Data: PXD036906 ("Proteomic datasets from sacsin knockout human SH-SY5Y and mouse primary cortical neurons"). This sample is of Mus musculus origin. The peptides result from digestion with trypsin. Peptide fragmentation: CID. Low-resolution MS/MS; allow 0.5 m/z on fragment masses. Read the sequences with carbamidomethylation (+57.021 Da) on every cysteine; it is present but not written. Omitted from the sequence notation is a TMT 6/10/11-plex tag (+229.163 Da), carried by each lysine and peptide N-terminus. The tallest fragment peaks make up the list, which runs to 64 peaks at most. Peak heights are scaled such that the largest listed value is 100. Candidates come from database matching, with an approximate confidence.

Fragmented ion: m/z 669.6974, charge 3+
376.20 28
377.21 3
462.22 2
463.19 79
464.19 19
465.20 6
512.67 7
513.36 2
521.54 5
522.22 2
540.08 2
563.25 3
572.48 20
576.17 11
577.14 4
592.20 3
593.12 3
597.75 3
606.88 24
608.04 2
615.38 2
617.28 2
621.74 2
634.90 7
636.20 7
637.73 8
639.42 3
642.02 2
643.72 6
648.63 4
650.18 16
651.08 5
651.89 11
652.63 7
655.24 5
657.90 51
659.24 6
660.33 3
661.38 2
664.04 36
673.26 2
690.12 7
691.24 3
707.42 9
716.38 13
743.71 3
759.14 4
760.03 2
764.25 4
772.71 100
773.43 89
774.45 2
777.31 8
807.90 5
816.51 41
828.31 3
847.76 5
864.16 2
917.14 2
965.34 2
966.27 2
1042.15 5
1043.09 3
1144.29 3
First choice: GGSSFYTLTSSNISK (0.99)
Modifications: only the fixed ones | Elemental formula: C83[13C]8H145N19[15N]2O29 | Calculated monoisotopic mass: 2006.0726 Da | Mass error: -1.1 ppm | Bonds covered: 7 of 14 | Source protein: Nuclear pore complex protein Nup133 (Nup133, Q8R0G9)
Fragment ions: y1 (376.20) | y1+i (377.21) | y2 (463.19) | y2+i (464.19) | b9(2+) (572.48) | y3 (576.17) | y3+i (577.14) | b10-H2O(2+) (606.88) | b11-H2O(2+) (650.18) | b12-H2O(2+) (707.42) | b12(2+) (716.38) | b13(2+) (772.71) | y5 (777.31) | b14(2+) (816.51) | b6 (828.31) | y7 (965.34)